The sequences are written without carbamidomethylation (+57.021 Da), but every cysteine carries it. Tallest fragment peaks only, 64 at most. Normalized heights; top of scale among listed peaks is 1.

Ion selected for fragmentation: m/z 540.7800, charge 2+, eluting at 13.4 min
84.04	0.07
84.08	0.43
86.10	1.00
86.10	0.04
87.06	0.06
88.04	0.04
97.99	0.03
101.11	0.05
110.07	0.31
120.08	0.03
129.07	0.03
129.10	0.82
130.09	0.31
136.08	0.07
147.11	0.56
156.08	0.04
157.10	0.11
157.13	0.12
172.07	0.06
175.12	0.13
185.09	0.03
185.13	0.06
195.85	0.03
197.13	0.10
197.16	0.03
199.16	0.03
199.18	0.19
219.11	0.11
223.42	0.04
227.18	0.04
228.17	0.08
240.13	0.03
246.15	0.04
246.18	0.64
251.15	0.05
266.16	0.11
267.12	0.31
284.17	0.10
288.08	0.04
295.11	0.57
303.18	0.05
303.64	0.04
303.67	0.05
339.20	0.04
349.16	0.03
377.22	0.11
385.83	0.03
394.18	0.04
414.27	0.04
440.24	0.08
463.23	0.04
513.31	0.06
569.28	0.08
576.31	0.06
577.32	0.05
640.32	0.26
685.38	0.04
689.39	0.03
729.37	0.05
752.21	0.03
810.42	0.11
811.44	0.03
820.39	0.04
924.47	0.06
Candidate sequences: {"GVNGLAEHQR": "secure"}
Molecular formula: C44H73N17O15
Calculated mass: 1079.5472 Da
Precursor error: -1.6 ppm
Bonds covered: 7 of 9
From protein: Zinc finger protein 275 (ZNF275, Q9NSD4)
Precursor neutral mass: 1079.545 Da
Residues whose order the peaks leave open: G1-V2, G4-L5
Annotation: y(1)+ = 175.12, y(2)+ = 303.18, y(3)+ = 440.24, y(4)+ = 569.28, y(5)+ = 640.32, y(7)+ = 810.42, y(8)+ = 924.47, b(2)+ = 157.10, a(2)+ = 129.10, imm. E-H2O = 84.04, imm. L/I = 86.10, imm. N = 87.06, imm. H = 110.07

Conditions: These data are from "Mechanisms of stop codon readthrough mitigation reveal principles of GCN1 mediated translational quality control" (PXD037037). Species in the dataset: Caenorhabditis elegans and Homo sapiens. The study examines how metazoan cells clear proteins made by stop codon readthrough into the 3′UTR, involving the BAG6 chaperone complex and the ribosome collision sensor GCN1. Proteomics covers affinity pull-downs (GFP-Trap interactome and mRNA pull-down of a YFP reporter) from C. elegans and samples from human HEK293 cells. Enzymatic digestion was performed using trypsin. Run on Q Exactive HF, fragmented with HCD.